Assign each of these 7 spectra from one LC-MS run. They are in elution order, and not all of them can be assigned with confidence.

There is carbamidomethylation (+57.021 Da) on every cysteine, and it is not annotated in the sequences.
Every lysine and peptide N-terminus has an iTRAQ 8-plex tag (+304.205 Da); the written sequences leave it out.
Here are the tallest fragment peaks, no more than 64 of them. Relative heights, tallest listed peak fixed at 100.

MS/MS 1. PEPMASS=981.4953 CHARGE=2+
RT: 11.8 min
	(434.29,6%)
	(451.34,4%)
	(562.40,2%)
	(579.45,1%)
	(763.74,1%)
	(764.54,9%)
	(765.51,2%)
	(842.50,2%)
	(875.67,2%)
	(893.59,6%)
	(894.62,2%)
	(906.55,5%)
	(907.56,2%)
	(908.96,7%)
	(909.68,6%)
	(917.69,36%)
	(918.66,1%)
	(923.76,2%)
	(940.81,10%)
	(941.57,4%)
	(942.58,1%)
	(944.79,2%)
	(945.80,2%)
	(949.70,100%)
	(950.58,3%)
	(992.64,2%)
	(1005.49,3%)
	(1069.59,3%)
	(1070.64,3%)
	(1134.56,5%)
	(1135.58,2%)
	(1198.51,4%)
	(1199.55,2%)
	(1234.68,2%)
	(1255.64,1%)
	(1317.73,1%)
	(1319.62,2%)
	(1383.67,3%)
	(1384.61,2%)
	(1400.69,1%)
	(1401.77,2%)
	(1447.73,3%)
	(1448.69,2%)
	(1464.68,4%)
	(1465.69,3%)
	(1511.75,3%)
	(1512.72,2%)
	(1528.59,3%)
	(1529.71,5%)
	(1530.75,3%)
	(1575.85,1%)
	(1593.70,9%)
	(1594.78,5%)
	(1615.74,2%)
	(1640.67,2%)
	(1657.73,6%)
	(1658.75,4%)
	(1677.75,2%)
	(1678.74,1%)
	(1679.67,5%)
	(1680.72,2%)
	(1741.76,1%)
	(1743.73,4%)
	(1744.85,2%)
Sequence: EM[Oxidation]M[Oxidation]NQVEGQQK, 90%
Monoisotopic mass: 1960.9808 Da
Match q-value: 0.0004
Source protein: Oxysterol-binding protein (Osbpl10, F1LWM8)
Protein positions: 245-255
Explained peaks:
y4 764.54
y5 893.59
b7 1198.51
y1 451.34
b6 1069.59
b9 1383.67
y6 992.64
y4 isotope 765.51
b4 842.50
y2-NH3 562.40
y8 1234.68
b7 isotope 1199.55
y5 isotope 894.62
b9 isotope 1384.61
y2 579.45
b8 1255.64

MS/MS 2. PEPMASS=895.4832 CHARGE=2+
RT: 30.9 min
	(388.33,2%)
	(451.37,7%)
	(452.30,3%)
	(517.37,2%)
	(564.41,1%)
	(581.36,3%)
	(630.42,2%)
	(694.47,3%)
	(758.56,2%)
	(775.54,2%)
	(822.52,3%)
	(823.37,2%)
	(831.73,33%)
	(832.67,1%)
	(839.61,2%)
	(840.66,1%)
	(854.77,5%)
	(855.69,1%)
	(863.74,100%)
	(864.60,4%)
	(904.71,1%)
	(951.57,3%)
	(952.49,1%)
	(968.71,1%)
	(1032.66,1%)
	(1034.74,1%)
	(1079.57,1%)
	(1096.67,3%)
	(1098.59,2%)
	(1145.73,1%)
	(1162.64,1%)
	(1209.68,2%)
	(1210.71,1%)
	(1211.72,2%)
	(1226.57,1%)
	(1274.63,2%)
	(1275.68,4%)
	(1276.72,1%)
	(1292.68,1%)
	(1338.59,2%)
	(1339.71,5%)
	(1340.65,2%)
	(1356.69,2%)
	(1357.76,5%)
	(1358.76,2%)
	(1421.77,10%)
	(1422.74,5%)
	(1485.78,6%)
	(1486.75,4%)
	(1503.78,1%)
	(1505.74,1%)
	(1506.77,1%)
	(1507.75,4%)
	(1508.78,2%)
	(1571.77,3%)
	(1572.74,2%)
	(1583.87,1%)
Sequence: M[Oxidation]EIQEM[Oxidation]QLK, 70% or M[Oxidation]ELQEM[Oxidation]QLK, 20%
The I/L forms fit the peaks equally well.
Explained peaks (top candidate):
y1 451.37
b8 1339.71
b3 694.47
b2 581.36
b1 452.30
y6 1096.67
b8 isotope 1340.65
b6 1098.59

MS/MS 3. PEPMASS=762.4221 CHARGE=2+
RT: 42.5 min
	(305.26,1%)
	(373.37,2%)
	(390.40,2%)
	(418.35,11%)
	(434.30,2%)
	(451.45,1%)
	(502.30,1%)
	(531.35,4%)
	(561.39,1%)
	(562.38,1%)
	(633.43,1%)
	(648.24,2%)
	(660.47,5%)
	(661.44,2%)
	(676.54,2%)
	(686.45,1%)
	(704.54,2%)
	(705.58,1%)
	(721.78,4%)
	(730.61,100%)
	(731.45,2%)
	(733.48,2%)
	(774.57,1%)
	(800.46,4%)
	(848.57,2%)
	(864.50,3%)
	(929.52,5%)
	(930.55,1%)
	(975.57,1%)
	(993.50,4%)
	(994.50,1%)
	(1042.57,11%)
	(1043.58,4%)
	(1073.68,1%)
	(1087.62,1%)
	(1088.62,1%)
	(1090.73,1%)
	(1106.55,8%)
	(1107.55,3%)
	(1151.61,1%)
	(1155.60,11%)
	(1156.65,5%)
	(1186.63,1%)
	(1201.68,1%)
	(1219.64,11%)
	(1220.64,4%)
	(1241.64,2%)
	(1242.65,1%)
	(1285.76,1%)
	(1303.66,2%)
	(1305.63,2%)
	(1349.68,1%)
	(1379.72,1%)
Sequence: LLENM[Oxidation]TEVVR, 90%
Monoisotopic mass: 1522.8332 Da
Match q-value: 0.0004
Source protein: Pyridoxal-dependent decarboxylase domain-containing protein 1 (Pdxdc1, A0A1W2Q6L1)
Protein positions: 642-651
Explained peaks:
b1 418.35
y9 1106.55
b3 660.47
b2 531.35
y8 993.50
y7 864.50
y9 isotope 1107.55
y3 373.37
b3 isotope 661.44
y8 isotope 994.50
y4 502.30
b7 1151.61

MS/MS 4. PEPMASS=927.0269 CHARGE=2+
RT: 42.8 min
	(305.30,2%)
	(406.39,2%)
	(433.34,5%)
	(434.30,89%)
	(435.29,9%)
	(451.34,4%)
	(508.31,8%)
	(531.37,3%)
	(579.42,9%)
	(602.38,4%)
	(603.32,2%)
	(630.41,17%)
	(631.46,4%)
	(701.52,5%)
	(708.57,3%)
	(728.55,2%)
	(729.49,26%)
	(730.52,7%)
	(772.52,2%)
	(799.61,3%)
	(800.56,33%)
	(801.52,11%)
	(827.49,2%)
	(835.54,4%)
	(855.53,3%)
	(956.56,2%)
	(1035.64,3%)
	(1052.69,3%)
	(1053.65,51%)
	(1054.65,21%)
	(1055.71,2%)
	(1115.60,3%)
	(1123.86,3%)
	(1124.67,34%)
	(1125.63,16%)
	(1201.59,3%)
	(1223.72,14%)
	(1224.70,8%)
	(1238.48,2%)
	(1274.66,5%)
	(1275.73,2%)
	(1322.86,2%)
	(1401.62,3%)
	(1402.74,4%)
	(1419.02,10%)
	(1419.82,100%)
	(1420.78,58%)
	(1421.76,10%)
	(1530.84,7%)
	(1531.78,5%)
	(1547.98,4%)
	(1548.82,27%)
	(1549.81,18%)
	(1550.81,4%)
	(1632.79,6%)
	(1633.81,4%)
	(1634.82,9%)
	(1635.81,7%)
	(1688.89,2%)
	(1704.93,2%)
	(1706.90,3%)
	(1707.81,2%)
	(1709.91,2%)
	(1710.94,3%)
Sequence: EPVVAPTFEAGK, 90%
Monoisotopic mass: 1852.0556 Da
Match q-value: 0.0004
Source protein: Protein BEX1 (Bex1, Q3MKQ2)
Protein positions: 34-45
Explained peaks:
y11 1419.82
b1 434.30
y11 isotope 1420.78
y7 1053.65
y8 1124.67
b5 800.56
b4 729.49
y7 isotope 1054.65
b3 630.41
y8 isotope 1125.63
y9 1223.72
b5 isotope 801.52
y3 579.42
b1 isotope 435.29
y2 508.31
y9 isotope 1224.70
b4 isotope 730.52
y1-H2O 433.34
b9 1274.66
a4 701.52
a3 602.38
b3 isotope 631.46
b11 1402.74
y1 451.34
y5 855.53
y7-H2O 1035.64
b2 531.37
y4 708.57
y10 1322.86
y6 956.56
b9 isotope 1275.73
a1 406.39
a5 772.52

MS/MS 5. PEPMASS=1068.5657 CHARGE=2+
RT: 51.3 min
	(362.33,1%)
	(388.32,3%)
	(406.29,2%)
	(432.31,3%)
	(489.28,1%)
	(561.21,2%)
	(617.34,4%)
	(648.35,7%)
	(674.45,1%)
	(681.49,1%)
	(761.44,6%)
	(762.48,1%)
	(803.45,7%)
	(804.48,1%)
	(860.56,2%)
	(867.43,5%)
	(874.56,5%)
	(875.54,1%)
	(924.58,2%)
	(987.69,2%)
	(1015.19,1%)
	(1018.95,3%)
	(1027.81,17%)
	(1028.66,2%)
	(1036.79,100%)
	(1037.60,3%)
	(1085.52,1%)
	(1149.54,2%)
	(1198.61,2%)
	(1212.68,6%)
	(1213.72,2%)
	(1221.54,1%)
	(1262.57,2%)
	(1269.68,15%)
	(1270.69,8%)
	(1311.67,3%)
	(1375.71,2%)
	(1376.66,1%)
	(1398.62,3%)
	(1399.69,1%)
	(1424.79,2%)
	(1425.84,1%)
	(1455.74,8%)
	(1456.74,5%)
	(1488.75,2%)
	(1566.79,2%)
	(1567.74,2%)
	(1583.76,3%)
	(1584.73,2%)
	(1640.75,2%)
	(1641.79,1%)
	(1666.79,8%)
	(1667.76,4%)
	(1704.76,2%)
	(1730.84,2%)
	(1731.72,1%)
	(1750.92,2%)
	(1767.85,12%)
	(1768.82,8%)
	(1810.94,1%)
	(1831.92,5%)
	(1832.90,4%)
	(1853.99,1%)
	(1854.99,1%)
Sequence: TM[Oxidation]QGEGPQLLLSEAVSR, 99%
Monoisotopic mass: 2135.1199 Da
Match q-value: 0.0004
Explained peaks:
y12 1269.68
y14 1455.74
y12 isotope 1270.69
y6 648.35
y7 761.44
y11 1212.68
y8 874.56
y14 isotope 1456.74
b5 867.43
y4 432.31
y15 1583.76
y13 1398.62
y15-NH3 1566.79
y16 1730.84
b10 1375.71
y11 isotope 1213.72
y15 isotope 1584.73
b1 406.29
b8 1149.54
y15-NH3 isotope 1567.74
y8 isotope 875.54
y13 isotope 1399.69
y7 isotope 762.48
y16 isotope 1731.72
b10 isotope 1376.66

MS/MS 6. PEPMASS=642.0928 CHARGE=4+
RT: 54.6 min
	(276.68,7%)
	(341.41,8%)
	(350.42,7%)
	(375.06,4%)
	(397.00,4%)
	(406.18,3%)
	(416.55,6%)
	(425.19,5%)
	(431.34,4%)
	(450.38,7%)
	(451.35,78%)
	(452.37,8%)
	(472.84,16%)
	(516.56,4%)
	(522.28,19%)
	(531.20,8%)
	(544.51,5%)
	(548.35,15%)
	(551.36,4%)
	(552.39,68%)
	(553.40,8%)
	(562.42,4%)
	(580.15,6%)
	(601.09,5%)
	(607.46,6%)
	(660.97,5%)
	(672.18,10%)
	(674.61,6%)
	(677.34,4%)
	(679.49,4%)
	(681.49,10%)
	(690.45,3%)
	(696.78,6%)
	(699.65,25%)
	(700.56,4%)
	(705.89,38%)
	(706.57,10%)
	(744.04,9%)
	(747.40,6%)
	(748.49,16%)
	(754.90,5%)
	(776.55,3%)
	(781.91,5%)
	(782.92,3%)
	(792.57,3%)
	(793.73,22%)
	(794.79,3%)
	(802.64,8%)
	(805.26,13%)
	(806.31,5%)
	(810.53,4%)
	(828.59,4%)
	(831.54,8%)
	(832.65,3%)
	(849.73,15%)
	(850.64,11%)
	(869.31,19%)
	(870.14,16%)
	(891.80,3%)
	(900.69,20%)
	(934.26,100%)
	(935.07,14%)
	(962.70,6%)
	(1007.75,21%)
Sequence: GCILTLVERM[Oxidation]DEEFTK, 99%
Monoisotopic mass: 2564.3440 Da
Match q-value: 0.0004
Explained peaks:
b13(2+) 934.26
y1 451.35
y2 552.39
b14(2+) 1007.75
y12-H2O(2+) 900.69
b12(2+) 869.31
b2 522.28
b4 748.49
b11(2+) 805.26
y3-H2O 681.49
y9-H2O(2+) 744.04
y2 isotope 553.40
y10(2+) 802.64
y1 isotope 452.37
b5-H2O 831.54
y2(2+) 276.68
b6 962.70
a3 607.46
y4 828.59
y4-H2O 810.53
b5-H2O isotope 832.65

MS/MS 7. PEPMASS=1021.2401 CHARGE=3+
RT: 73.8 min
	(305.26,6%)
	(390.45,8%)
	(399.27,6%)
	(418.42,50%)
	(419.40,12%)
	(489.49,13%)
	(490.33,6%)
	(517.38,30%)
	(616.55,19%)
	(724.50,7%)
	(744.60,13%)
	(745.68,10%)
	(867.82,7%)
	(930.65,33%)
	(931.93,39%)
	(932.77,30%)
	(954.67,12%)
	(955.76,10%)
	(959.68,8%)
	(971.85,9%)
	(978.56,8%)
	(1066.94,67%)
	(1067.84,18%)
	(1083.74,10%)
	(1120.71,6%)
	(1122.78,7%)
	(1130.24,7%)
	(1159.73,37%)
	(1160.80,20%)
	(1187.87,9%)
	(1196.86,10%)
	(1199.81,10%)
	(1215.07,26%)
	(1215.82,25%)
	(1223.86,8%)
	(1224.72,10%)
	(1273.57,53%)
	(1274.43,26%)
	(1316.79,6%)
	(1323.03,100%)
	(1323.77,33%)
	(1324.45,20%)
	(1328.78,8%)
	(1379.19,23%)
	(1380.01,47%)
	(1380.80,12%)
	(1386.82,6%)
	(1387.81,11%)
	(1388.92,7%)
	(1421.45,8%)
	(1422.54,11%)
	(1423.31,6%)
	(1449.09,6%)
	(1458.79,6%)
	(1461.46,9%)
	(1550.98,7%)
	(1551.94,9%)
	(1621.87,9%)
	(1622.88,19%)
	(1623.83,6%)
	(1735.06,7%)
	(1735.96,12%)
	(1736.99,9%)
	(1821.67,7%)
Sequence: IVVQGEPGDEFFIILEGTAAVLQRR, 90%
Monoisotopic mass: 3060.6915 Da
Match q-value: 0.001
Explained peaks:
y24(2+) 1323.03
y19(2+) 1066.94
y23(2+) 1273.57
b1 418.42
y16(2+) 931.93
y21(2+) 1159.73
b6 930.65
b2 517.38
b3 616.55
b12 1622.88
b4 744.60
a2 489.49
b13 1735.96
b1 isotope 419.40
y9-NH3 954.67
y10-NH3 1083.74
b9 1199.81
y9 971.85
b13 isotope 1736.99
b10 1328.78
a1 390.45
y22(2+) 1223.86
y15(2+) 867.82
y6-H2O 724.50
b11-NH3 1458.79
b12 isotope 1623.83

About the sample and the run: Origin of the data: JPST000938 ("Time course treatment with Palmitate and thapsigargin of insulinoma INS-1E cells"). The sample comes from Rattus rattus. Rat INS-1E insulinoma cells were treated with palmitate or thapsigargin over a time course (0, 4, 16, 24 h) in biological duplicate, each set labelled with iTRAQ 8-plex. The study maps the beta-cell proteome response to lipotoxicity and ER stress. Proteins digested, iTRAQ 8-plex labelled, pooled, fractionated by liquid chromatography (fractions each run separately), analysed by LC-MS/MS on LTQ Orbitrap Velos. Conditions of this sample: material: INS-1E insulinoma cells; strain: INS-1E. Enzyme: trypsin. Tandem mass spectra were obtained on LTQ Orbitrap Velos by means of CID fragmentation. Low-resolution MS/MS; allow 0.5 m/z on fragment masses.